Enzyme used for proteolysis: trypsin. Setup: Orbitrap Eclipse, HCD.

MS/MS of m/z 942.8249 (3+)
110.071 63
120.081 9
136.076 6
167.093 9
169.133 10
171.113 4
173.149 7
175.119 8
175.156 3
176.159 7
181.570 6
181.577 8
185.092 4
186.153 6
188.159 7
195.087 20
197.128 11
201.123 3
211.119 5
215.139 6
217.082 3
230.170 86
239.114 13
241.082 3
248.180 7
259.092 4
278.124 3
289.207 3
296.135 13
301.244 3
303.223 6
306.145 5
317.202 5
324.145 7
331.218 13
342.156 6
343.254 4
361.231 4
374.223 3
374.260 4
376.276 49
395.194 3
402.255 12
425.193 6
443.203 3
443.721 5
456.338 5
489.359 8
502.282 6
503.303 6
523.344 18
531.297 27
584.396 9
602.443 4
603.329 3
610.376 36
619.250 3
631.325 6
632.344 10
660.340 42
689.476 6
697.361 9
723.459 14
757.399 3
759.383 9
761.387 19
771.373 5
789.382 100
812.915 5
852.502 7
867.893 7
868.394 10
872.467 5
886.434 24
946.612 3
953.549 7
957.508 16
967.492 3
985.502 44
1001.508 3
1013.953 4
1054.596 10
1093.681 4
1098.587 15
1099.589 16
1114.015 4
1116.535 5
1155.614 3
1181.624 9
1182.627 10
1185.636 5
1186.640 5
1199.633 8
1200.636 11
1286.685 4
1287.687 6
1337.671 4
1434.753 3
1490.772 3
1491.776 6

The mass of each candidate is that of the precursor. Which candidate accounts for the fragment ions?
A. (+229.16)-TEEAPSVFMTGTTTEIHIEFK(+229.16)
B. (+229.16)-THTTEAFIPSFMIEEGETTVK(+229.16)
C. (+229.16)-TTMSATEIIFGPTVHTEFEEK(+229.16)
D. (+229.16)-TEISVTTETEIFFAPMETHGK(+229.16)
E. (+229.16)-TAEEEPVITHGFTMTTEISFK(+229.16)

Answer: E, (+229.16)-TAEEEPVITHGFTMTTEISFK(+229.16).

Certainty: very high, 99%
Fragment annotation:
immonium H: 110.071
immonium F: 120.081
internal HG-CO: 167.093
internal PV-CO: 169.133
internal HG: 195.087
internal PV: 197.128
internal IS: 201.123
internal TH-CO: 211.119
internal IT: 215.139
tag ion: 230.170
internal TH: 239.114
internal EE-H2O: 241.082
internal EE: 259.092
internal THG-H2O: 278.124
internal THG: 296.135
a1: 303.223
internal GFT: 306.145
b1: 331.218
internal HGF: 342.156
a2: 374.260
y1: 376.276
b2: 402.255
internal THGF: 443.203
a3: 503.303
y2: 523.344
b3: 531.297
y3: 610.376
a4: 632.344
b4: 660.340
b11^2+: 697.361
y4: 723.459
a5: 761.387
b5-H2O: 771.373
b5: 789.382
y5: 852.502
b6: 886.434
y6: 953.549
a7: 957.508
b7-H2O: 967.492
b7: 985.502
y7: 1054.596
b8: 1098.587
b8 isotope: 1099.589
b9-H2O: 1181.624
b9-H2O isotope: 1182.627
y8: 1185.636
y8 isotope: 1186.640
b9: 1199.633
b9 isotope: 1200.636
y9: 1286.685
y9 isotope: 1287.687
y11: 1490.772
Likely interfering peptide: (+229.16)-SGQEQIEDRDTMDFSGLSLIK(+229.16) (3+, m/z 943.16): b2 374.223, y2 489.359, b3 502.282, y3 602.443, b4 631.325, y4 689.476, b5 759.383, b6 872.467, y7 946.612, b7 1001.508, y8 1093.681, b8 1116.535